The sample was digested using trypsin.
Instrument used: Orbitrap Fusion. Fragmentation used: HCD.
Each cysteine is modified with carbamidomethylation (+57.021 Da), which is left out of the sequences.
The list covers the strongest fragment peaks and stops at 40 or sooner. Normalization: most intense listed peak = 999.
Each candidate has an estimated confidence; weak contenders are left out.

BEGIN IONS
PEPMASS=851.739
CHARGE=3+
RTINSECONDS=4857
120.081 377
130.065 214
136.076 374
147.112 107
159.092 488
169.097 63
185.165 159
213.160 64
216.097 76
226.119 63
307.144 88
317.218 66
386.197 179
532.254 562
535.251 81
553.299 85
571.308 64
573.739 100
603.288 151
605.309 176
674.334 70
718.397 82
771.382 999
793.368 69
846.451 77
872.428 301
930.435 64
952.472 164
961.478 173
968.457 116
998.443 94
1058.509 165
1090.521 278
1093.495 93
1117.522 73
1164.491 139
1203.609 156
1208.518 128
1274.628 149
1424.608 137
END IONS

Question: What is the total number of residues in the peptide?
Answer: It has 22 residues.

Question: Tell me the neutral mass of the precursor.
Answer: 2552.195 Da; that is (m/z − 1.00728) times 3.

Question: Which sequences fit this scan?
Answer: LVGEATISCWYSQWTPAAPQCK
ID confidence: highly likely, 90%

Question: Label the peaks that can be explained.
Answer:
* 136.08 = Imm-Y
* 147.11 = y1
* 159.09 = Imm-W
* 169.10 = PA internal
* 185.17 = a2
* 213.16 = b2
* 216.10 = SQ internal
* 226.12 = PQ internal
* 307.14 = y2
* 386.20 = y7(2+)
* 532.25 = y4
* 553.30 = b6-H2O
* 571.31 = b6
* 603.29 = y5
* 674.33 = y6
* 771.38 = y7
* 872.43 = y8
* 1058.51 = y9
* 1117.52 = b10

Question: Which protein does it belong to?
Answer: C4b-binding protein alpha chain (C4bpa, Q63514), residues 423 to 444.

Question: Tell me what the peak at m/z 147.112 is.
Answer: At m/z 147.112: y1, corresponding to the last residue (K), charge 1+.